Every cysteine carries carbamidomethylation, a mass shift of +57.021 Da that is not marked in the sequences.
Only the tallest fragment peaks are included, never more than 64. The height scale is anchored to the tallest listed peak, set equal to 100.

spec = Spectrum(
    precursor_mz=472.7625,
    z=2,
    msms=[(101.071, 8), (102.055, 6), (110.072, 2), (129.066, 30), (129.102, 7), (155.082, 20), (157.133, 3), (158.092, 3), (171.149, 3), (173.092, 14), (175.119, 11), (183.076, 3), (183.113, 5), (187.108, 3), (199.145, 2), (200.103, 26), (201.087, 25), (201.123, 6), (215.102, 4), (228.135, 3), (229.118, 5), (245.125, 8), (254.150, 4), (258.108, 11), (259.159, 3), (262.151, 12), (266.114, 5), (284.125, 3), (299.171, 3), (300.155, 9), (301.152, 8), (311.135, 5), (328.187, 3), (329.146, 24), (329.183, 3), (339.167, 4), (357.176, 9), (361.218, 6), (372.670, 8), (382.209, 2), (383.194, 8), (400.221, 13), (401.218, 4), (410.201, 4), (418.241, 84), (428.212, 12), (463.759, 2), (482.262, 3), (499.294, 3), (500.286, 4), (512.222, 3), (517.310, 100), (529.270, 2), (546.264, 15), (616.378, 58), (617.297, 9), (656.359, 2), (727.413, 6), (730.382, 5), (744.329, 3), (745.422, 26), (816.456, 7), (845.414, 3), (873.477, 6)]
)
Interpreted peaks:
* 175.119 = y1 +R
* 262.151 = y2 +S
* 361.218 = y3 +V
* 418.241 = y4 +G
* 517.310 = y5 +V
* 259.159 = y5++
* 616.378 = y6 +V
* 745.422 = y7 +E
* 816.456 = y8 +A
* 873.477 = y9 +G
* 129.066 = b2 +AG
* 200.103 = b3 +A
* 329.146 = b4 +E
* 428.212 = b5 +V
* 158.092 = y1-NH3
* 245.125 = y2-NH3
* 401.218 = y4-NH3
* 499.294 = y5-H2O
* 500.286 = y5-NH3
* 727.413 = y7-H2O
* 400.221 = y8-NH3++
* 311.135 = b4-H2O
* 410.201 = b5-H2O
* 101.071 = a2
* 301.152 = a4
* 463.759 = parent-H2O++
* 171.149 = int(VV-CO)
* 173.092 = int(AE-CO)
* 183.076 = int(AE-H2O)
* 187.108 = int(VS)
* 199.145 = int(VV)
* 201.087 = int(AE)
* 201.123 = int(EV-CO)
* 229.118 = int(EV)
* 258.108 = int(GAE)
* 300.155 = int(AEV)
* 328.187 = int(EVV)
* 357.176 = int(GAEV)
* 102.055 = imm E
Interpretation: AGAEVVGVSR (0.99)
Formula: C39H69N13O14 | Theoretical neutral mass: 943.5087 Da | Explained intensity: 82% | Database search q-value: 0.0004

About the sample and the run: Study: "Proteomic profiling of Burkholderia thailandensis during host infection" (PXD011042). The study's record names Homo sapiens and Burkholderia thailandensis. Experimental condition: extract: total lysate (input); fraction: gel band 10. The peptides result from digestion with trypsin. The experiment used Q Exactive as its mass spectrometer.